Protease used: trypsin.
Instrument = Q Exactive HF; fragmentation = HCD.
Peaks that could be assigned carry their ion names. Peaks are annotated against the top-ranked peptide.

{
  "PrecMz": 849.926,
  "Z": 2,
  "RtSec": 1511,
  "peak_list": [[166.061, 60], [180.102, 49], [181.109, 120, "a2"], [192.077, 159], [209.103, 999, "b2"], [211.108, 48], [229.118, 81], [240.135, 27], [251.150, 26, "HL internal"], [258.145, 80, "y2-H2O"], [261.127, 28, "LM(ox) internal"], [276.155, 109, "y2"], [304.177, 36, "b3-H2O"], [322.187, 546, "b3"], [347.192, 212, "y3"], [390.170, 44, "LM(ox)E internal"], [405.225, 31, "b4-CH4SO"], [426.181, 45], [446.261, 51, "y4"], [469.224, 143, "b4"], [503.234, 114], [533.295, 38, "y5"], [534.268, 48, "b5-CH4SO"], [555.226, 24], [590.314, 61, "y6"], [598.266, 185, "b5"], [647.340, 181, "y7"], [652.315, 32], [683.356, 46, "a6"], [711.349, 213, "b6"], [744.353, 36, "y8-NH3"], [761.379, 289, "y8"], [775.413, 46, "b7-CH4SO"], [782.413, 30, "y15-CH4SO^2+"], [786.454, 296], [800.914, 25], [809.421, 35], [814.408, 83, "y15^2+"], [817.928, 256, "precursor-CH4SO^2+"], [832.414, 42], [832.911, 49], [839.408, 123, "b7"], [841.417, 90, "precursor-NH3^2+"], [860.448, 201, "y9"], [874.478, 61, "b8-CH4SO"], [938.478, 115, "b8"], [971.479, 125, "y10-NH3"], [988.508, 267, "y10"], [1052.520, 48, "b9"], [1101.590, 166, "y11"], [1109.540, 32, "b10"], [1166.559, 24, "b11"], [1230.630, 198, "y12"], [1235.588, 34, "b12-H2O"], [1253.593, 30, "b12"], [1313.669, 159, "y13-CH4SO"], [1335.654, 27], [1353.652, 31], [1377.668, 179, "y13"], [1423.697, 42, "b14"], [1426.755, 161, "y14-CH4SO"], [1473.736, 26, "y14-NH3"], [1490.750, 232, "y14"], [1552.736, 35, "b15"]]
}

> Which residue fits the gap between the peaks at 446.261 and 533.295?
gap=87.034; residue=serine (S); residue mass=87.032

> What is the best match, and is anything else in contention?
AHLM(ox)EIQVNGGSVAEK (firm)

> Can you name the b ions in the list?
b2, b3, b4, b5, b6, b7, b8, b9, b10, b11, b12, b14 and b15.

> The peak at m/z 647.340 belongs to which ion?
The signal at m/z 647.340 is annotated y7: the last 7 residues (GGSVAEK), charge 1+.

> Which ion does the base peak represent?
m/z: 209.103 | Ion: b2 | Description: the first 2 residues (AH), charge 1+

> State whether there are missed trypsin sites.
None.